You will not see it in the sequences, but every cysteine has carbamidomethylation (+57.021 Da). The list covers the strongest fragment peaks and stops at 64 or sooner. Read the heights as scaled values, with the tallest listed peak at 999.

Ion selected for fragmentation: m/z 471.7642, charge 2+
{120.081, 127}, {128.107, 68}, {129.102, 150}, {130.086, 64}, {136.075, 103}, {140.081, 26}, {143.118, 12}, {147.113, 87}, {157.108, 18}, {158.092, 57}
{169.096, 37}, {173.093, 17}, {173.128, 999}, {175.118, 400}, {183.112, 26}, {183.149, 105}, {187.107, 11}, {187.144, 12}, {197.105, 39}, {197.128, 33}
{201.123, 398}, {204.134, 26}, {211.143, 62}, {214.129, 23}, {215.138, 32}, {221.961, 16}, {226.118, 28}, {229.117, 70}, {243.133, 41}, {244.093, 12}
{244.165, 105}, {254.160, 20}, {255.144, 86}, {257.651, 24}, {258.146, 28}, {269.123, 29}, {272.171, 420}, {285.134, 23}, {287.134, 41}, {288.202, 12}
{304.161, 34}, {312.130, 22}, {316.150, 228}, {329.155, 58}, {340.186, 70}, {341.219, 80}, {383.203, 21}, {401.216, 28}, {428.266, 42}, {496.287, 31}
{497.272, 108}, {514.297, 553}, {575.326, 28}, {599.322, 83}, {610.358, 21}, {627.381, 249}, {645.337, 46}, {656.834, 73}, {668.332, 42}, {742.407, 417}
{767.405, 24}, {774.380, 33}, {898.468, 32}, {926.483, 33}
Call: SIDIPLER - 0.99
Modified residues: none; Elemental formula: C41H71N11O14; Theoretical neutral mass: 941.5182 Da; Share of listed intensity explained: 64%; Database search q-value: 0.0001; Residues the ladder does not order: S1-I2, P5-L6
Peak annotations:
y1-H2O	157.108
y1-NH3	158.092
a2	173.128
y1	175.118
b2-H2O	183.112
internal IP-CO	183.149
b2	201.123
internal IP	211.143
internal LE-CO	215.138
internal ID	229.117
internal LE	243.133
y4(2+)	257.651
y2-NH3	287.134
y2	304.161
b3	316.150
internal PLE	340.186
y4-H2O	496.287
y4-NH3	497.272
y4	514.297
y5-NH3	610.358
y5	627.381
y6	742.407

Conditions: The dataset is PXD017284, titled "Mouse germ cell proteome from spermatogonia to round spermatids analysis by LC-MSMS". This sample is of Mus musculus origin. Sample conditions: material: male germ cells; fraction: fraction 1. The proteins had been digested by trypsin. The peptide ions were fragmented by HCD; the mass spectrometer was Q Exactive HF.